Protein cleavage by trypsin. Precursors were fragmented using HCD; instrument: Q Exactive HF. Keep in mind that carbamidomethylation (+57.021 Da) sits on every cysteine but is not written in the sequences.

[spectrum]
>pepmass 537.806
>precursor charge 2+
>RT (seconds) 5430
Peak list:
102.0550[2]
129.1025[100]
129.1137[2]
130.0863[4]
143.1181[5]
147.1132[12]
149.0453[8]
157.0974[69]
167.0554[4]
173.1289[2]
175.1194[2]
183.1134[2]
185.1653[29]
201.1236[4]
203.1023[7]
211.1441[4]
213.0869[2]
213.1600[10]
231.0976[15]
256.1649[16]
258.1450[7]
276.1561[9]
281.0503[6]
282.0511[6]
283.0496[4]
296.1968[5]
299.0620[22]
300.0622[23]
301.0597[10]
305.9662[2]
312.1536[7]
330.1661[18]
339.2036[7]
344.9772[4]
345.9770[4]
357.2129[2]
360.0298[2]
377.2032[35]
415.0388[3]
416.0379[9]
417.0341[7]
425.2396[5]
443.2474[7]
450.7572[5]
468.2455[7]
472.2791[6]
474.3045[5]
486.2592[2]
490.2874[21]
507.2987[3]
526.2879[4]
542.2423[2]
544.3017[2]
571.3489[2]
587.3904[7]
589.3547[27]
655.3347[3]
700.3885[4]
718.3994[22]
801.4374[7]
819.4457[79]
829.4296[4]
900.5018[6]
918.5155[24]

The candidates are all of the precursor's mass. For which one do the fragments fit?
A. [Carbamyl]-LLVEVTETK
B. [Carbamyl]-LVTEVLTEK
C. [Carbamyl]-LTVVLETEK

The answer is B, [Carbamyl]-LVTEVLTEK. Totals of matched b and y ions: 4 for A, 12 for B and 8 for C.

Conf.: strong, 90%
Assigned peaks: 147.1132 (y1+) | 276.1561 (y2+) | 377.2032 (y3+) | 490.2874 (y4+) | 589.3547 (y5+) | 718.3994 (y6+) | 819.4457 (y7+) | 918.5155 (y8+) | 157.0974 (b1+) | 256.1649 (b2+) | 357.2129 (b3+) | 486.2592 (b4+) | 130.0863 (y1-NH3+) | 258.1450 (y2-H2O+) | 472.2791 (y4-H2O+) | 571.3489 (y5-H2O+) | 700.3885 (y6-H2O+) | 801.4374 (y7-H2O+) | 900.5018 (y8-H2O+) | 450.7572 (y8-H2O++) | 339.2036 (b3-H2O+) | 468.2455 (b4-H2O+) | 129.1025 (a1+) | 173.1289 (internal VT-CO) | 183.1134 (internal VT-H2O) | 185.1653 (internal VL-CO) | 201.1236 (internal VT) | 203.1023 (internal TE-CO) | 213.0869 (internal TE-H2O) | 213.1600 (internal VL) | 231.0976 (internal TE) | 312.1536 (internal VTE-H2O) | 330.1661 (internal VTE) | 443.2474 (internal TEVL) | 102.0550 (imm. E)